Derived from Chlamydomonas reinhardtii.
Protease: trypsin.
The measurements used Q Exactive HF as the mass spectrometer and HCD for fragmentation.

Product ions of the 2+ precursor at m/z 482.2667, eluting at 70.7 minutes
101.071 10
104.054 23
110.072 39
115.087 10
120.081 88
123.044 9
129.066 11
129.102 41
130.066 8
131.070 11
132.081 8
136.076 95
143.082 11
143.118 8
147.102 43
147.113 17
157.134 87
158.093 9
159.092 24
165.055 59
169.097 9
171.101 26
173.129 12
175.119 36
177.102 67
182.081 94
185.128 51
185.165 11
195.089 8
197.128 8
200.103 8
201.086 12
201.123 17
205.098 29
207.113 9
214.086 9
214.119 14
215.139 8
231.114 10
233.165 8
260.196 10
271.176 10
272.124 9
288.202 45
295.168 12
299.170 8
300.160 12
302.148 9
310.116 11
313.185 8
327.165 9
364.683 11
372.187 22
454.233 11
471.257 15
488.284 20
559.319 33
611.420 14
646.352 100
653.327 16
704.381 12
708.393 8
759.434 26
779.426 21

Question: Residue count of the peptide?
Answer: 9 residues.

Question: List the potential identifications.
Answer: GFISAAELR
How sure: confident
Other contenders: none

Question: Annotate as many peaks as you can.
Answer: 120.081 = imm F | 158.093 = y1-NH3 | 175.119 = y1 | 177.102 = a2 | 205.098 = b2 | 271.176 = y2-NH3 | 272.124 = int. AAE | 288.202 = y2 | 471.257 = y4-NH3 | 488.284 = y4 | 559.319 = y5 | 646.352 = y6 | 759.434 = y7

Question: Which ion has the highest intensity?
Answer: The annotation at m/z 646.352 is y6, which stands for the last 6 residues (SAAELR), charge 1+.

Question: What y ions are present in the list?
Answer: y1, y2, y4, y5, y6 and y7.

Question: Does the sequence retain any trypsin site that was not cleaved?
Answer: Zero.